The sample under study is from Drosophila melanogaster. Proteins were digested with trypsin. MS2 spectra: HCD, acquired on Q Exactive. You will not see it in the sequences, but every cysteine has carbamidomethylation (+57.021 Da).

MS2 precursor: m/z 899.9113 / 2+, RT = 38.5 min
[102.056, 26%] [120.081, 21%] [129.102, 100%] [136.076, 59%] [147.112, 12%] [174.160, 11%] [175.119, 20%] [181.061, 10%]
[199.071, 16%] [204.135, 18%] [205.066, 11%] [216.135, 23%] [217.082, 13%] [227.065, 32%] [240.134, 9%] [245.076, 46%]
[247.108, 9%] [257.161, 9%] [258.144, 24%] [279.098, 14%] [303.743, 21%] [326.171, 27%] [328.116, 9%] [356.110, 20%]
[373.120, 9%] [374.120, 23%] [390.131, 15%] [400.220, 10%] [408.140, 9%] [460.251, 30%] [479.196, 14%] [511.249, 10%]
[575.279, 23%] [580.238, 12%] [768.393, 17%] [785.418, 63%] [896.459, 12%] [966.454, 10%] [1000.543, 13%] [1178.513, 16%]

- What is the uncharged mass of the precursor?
  The expression (m/z − 1.00728) × 2 evaluates to 1797.808 Da.

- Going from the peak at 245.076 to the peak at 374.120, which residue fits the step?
  Gap 129.044: glutamate (E), residue mass 129.043.

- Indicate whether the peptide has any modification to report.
  None.

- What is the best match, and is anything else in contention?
  EDEYDFSKPLDGQQK (very high, 99%)

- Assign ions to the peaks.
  [(102.056, "a1"), (120.081, "F immonium"), (129.102, "y1-18"), (136.076, "Y immonium"), (147.112, "y1"), (216.135, "int SK"), (217.082, "a2"), (227.065, "b2-18"), (245.076, "b2"), (257.161, "y2-18"), (258.144, "y2-17"), (279.098, "int YD"), (326.171, "int PLD"), (356.110, "b3-18"), (374.120, "b3"), (390.131, "int DEY-18"), (408.140, "int DEY"), (460.251, "y4"), (511.249, "int PLDGQ"), (575.279, "y5"), (768.393, "y7-17"), (785.418, "y7"), (1000.543, "y9")]

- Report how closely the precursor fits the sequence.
  Theoretical m/z = 899.9101, thus error = +1.3 ppm.

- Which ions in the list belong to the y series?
  y1, y4, y5, y7 and y9.

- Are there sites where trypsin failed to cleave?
  Missed cleavages: none.

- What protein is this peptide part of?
  Succinate dehydrogenase [ubiquinone] flavoprotein subunit, mitochondrial (SdhA, Q94523), residues 599 to 613.